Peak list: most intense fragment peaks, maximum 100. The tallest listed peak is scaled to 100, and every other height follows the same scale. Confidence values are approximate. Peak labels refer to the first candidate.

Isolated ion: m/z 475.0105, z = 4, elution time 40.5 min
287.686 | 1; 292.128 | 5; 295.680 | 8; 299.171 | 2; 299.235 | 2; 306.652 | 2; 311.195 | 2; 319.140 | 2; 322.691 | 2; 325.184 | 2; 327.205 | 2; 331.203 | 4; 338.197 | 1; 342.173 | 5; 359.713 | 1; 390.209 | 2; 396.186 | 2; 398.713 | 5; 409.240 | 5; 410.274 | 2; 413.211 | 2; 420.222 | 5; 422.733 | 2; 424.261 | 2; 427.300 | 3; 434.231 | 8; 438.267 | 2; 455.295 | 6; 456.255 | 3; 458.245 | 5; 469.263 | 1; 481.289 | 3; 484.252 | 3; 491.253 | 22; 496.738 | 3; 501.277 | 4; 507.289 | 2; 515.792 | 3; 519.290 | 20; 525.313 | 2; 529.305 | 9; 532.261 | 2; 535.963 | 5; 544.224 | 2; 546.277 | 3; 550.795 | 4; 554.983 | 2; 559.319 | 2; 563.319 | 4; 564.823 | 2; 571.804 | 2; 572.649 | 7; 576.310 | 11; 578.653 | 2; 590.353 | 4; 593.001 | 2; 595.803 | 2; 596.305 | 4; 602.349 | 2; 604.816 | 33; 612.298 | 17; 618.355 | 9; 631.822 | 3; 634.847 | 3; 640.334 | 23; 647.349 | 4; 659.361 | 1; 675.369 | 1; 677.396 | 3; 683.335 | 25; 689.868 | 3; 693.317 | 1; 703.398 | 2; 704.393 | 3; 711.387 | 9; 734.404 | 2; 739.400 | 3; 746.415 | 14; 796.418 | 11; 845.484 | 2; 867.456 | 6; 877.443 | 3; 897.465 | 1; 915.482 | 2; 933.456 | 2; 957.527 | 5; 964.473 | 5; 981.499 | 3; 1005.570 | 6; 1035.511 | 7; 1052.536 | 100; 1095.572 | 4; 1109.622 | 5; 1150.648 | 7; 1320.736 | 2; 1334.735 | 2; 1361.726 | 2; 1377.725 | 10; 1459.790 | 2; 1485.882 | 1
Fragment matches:
m/z 319.140: y2
m/z 612.298: y4
m/z 306.652: y4 2+
m/z 683.335: y5
m/z 342.173: y5 2+
m/z 796.418: y6
m/z 398.713: y6 2+
m/z 867.456: y7
m/z 434.231: y7 2+
m/z 981.499: y8
m/z 491.253: y8 2+
m/z 1052.536: y9
m/z 576.310: y10 2+
m/z 604.816: y11 2+
m/z 640.334: y12 2+
m/z 689.868: y13 2+
m/z 739.400: y14 2+
m/z 535.963: y15 3+
m/z 578.653: y16 3+
m/z 292.128: b2
m/z 420.222: b3
m/z 519.290: b4
m/z 618.355: b5
m/z 746.415: b7
m/z 845.484: b8
m/z 964.473: y8-NH3
m/z 1035.511: y9-NH3
m/z 596.305: y11-NH3 2+
m/z 631.822: y12-NH3 2+
m/z 501.277: b4-H2O
m/z 634.847: b13-NH3 2+
m/z 299.171: int. NAL
m/z 455.295: int. QKVV
Candidates, best first:
  YQKVVAGVANALAHRYH, 0.99
Modified residues: none; Theoretical neutral mass: 1896.0118 Da; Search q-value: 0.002; Precursor neutral mass: 1896.013 Da; Order taken from the database: H14-R15, Y16-H17

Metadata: Organism: Camelus dromedarius. Seasonal peptidomics of the dromedary camel supraoptic nucleus, part of a study linking hypothalamo-neurohypophyseal system adaptation to summer dehydration. Tissue extracts from summer (n=3) and winter (n=4) animals were pooled by season, fractionated by HPLC, and peptide-containing fractions were characterized by LC-MS/MS for qualitative comparison. Supraoptic nucleus extracted in aqueous 2,5-dihydroxybenzoic acid; extracts pooled by season, fractionated on C18 HPLC (HFBA) every 2 min; selected fractions analysed by nano-LC (PepMap C18, formic acid/acetonitrile) MS/MS on Bruker Impact HD with CaptiveSpray. Conditions of this sample: run type: fraction series; material: supraoptic nucleus; setting: winter; extract: aqueous 2,5-dihydroxybenzoic acid extract, C18 HPLC fraction. Prep note: protease digestion skipped. The peptides were measured on impact HD.